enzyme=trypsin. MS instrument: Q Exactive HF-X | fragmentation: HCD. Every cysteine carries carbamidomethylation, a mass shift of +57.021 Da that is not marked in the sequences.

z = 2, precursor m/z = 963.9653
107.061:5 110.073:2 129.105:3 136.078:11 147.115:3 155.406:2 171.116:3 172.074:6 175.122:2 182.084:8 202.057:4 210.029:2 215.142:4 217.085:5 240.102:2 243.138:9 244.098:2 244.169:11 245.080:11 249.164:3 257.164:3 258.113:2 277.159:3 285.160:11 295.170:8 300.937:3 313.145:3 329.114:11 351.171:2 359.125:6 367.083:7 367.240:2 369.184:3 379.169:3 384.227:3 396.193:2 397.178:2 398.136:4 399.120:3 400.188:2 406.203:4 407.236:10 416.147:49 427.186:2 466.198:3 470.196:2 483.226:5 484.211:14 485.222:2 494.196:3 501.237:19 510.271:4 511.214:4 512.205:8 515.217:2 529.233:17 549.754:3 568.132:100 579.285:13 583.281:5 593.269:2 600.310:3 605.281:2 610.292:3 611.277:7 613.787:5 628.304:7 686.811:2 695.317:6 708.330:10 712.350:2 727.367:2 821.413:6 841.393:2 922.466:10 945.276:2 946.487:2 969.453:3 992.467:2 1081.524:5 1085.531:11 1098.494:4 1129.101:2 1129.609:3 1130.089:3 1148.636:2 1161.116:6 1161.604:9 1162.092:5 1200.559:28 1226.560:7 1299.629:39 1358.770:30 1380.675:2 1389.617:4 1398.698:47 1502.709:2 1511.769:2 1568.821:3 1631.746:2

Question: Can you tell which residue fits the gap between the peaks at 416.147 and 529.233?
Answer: Here the gap is 113.086, a match for leucine or isoleucine (L/I) with its residue mass of 113.084.

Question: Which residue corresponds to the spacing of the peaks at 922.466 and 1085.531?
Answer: The interval measures 163.065 and matches tyrosine (Y), residue mass 163.063.

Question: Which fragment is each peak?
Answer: 416.147 is b4, 1398.698 is y12, 1299.629 is y11, 1200.559 is y10, 501.237 is a5, 529.233 is b5, 579.285 is y5, 136.078 is Imm-Y, 245.080 is b2, 1085.531 is y9, 285.160 is internal-NGI, 244.169 is y2, 708.330 is y6, 407.236 is y3, 922.466 is y8, 243.138 is internal-IE, 512.205 is b5-NH3, 611.277 is b6-NH3, 628.304 is b6, 172.074 is internal-NG, 359.125 is b3, 821.413 is y7, 217.085 is a2, 398.136 is b4-H2O, 215.142 is internal-TI, 600.310 is a6, 384.227 is internal-NGIV, 610.292 is b6-H2O, 129.105 is y1-H2O, 147.115 is y1, 171.116 is internal-GI, 399.120 is b4-NH3, 244.098 is internal-EN, 727.367 is b7

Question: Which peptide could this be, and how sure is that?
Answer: DENGIVVDYTIEGDYPK
Estimated probability: 99%

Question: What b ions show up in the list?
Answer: b2, b3, b4, b5, b6 and b7.

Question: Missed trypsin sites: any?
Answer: Zero missed sites.

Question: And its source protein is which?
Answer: Formate acetyltransferase (pflB, A0A2X0QM41, Brochothrix thermosphacta), residues 550 to 566 (not unique: other genes encoding it, 1).

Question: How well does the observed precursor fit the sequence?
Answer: theoretical_mz=963.9520; error=+13.8 ppm.